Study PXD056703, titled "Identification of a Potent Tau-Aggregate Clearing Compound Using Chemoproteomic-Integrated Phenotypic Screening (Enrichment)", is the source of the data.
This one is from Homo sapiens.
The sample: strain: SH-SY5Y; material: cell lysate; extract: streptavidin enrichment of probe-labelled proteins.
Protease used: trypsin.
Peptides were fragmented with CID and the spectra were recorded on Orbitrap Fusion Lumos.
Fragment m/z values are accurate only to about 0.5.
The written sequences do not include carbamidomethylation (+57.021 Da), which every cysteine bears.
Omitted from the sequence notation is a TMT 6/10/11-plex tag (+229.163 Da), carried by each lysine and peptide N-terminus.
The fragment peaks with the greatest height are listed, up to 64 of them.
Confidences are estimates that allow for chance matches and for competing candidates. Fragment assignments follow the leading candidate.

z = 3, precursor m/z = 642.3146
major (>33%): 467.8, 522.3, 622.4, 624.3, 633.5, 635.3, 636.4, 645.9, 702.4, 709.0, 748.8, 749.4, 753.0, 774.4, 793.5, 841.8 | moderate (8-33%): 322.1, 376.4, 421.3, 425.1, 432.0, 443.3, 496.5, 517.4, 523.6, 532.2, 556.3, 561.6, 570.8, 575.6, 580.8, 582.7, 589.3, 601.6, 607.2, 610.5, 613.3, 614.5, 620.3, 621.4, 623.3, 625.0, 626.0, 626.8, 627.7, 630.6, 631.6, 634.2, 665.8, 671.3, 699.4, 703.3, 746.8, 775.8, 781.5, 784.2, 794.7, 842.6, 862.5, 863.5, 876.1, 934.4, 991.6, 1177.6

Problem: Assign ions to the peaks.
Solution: y2 = 322.1 | y3 = 421.3 | y7^2 = 432.0 | b7^2 = 467.8 | y8^2 = 496.5 | y4 = 522.3 | b8^2 or y9^2 = 532.2 | b4 = 620.3 | y5 = 635.3 | b10^2 = 645.9 | b11^2 = 702.4 | y6 = 748.8 | b5 = 749.4 | b12^2 = 753.0 | b13-18^2 = 793.5 | y7 = 862.5 | b14^2 = 876.1 | b7 = 934.4 | y8 = 991.6 | b9 = 1177.6

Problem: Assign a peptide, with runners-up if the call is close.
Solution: AGDM(ox)ENAENILTVM(ox)R (confidence 99%)

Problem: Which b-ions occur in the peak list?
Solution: b4, b5, b7, b9, b10, b11, b12 and b14.

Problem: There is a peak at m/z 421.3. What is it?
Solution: Ion: y3. m/z: 421.3. Corresponds to the last 3 residues (VMR), charge 1+.

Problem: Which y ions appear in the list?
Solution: y2, y3, y4, y5, y6, y7 and y8.

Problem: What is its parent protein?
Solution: Leucine-rich PPR motif-containing protein, mitochondrial (LRPPRC, P42704), residues 245 to 259.